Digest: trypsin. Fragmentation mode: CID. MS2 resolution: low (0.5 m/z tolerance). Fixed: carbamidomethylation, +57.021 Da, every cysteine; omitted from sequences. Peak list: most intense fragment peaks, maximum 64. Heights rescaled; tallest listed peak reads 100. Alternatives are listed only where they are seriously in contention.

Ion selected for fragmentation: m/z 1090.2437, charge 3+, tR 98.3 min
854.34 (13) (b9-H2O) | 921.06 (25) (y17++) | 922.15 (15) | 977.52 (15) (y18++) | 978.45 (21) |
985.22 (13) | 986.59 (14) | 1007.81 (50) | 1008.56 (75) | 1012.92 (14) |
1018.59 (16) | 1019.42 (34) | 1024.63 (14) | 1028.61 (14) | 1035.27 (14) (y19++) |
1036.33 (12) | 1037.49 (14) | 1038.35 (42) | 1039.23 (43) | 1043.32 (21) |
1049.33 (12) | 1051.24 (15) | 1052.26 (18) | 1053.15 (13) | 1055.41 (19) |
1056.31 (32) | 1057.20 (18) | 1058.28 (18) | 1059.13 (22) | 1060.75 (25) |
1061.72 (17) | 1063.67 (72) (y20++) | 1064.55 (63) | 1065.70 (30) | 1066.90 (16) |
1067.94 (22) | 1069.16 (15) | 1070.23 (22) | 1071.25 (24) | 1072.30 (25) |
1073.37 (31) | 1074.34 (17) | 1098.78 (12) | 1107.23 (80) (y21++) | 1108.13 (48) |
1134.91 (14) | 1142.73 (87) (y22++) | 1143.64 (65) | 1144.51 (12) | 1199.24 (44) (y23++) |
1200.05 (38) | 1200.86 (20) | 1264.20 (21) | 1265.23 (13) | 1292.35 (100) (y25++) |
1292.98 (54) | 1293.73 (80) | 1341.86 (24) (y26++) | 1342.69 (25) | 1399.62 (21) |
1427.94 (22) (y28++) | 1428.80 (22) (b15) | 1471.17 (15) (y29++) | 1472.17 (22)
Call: LTLSGDVGELASGDLGLDDLDAALNNLEVKLK - probable
Share of listed intensity explained: 29%; Backbone bonds with an ion: 11 of 31; Precursor neutral mass: 3267.709 Da; Stretches of unproven order: L1-L3, G5-D6, G8-E9, G16-K32